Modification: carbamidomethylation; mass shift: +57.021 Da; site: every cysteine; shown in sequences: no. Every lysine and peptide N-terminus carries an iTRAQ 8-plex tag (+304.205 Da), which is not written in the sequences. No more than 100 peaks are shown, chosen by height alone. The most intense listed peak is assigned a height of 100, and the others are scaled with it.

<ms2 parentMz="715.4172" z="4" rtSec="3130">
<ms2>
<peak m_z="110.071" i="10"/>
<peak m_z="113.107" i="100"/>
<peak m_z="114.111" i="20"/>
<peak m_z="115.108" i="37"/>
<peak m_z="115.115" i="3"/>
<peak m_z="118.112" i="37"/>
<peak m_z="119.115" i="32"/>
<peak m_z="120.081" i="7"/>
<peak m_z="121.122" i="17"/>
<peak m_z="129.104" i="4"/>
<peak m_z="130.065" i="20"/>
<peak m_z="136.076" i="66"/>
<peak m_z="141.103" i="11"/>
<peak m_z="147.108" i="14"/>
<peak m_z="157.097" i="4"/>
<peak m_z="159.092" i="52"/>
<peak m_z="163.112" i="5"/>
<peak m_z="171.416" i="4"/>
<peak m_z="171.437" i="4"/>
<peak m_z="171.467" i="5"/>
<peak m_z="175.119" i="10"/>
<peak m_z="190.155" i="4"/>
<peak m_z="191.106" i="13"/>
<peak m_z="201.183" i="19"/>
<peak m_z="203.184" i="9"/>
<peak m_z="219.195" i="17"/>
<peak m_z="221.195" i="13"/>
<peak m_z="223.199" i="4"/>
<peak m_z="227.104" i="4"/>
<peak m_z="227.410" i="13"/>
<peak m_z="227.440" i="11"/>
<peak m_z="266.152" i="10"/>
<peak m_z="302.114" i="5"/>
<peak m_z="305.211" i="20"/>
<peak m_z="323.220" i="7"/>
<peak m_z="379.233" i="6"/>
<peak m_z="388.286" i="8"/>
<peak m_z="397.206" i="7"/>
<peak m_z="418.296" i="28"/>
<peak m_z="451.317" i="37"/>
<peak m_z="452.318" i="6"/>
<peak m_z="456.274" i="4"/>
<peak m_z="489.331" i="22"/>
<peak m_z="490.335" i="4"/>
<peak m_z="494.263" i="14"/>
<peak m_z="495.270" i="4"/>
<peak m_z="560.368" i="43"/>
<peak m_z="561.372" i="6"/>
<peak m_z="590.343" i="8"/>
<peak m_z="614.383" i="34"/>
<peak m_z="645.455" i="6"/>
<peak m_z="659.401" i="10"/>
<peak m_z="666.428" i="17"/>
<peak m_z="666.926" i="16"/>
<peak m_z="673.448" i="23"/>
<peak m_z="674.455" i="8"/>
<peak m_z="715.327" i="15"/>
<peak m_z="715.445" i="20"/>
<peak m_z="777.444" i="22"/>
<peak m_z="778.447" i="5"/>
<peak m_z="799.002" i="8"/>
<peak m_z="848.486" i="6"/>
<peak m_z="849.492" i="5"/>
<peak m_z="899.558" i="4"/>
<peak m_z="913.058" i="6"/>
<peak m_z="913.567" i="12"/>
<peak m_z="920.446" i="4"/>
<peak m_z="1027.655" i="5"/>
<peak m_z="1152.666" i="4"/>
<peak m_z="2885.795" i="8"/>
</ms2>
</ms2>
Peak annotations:
y1	451.317
y2	614.383
y3	777.444
y4	848.486
b1	418.296
b2	489.331
b3	560.368
b4	673.448
b6	899.558
b7++	666.428
b10++	799.002
b12++	913.058
a4	645.455
int PE	227.104
int PPA	266.152
int DW	302.114
int PPAI	379.233
int PAID	397.206
int PPAID	494.263
int PEK	659.401
Y immonium	136.076
W immonium	159.092
tag ion	305.211
reporter	113.107
reporter	114.111
reporter	115.108
reporter	115.115
reporter	118.112
reporter	119.115
reporter	121.122
y1 isotope	452.318
b2 isotope	490.335
int PPAID isotope	495.270
b3 isotope	561.372
b7++ isotope	666.926
b4 isotope	674.455
y3 isotope	778.447
y4 isotope	849.492
b12++ isotope	913.567
Call: LAALPEKPPAIDWAYYK
Probability correct: 0.99
Modifications: only the fixed ones
Calculated mass: 2857.6510 Da
Bonds covered: 12 of 16
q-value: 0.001
Neutral mass: 2857.640 Da
Stretches of unproven order: P5-E6, P8-A10, I11-D12

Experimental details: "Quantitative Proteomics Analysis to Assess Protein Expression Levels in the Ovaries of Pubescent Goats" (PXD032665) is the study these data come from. Organism(s): Capra hircus. Recorded for this sample: strain: Anhui white goat; material: ovary; itraq mix: prepubertal and pubertal ovaries. Enzyme used for proteolysis: trypsin. Which instrument? Q Exactive HF.